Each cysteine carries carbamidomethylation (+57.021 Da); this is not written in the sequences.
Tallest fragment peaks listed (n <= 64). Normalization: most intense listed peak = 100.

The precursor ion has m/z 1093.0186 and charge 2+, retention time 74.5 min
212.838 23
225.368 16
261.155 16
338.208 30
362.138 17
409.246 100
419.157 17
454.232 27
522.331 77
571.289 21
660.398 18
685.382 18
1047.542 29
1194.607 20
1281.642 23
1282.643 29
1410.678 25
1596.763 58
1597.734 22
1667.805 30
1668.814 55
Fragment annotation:
1596.763,y14
1668.814,y15+i
1667.805,y15
1282.643,y12+i
1047.542,y10
1410.678,y13
1281.642,y12
1194.607,y11
660.398,y6
362.138,VDM[Oxidation] internal
419.157,b4
Candidates, best first:
1) GVDM[Oxidation]VAWESFGSGWVTDVVK (0.90)
Elemental formula: C99H145N23O31S | Error: +1.3 ppm | Matched intensity: 48% | Bond coverage: 8 of 19 | Source protein: phosphoserine transaminase (serC, Q57BJ3) | Residues: 92-111 | Taxon: Brucella abortus | Order not fixed by the main ion series: G1-M4, G11-W14, V15-K20

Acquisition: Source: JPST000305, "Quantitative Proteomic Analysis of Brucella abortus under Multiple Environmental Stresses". The analysed material came from Brucella abortus. Experimental condition: strain: 104-M; material: cells. Enzymatic digestion was performed using trypsin. The data come from Q Exactive.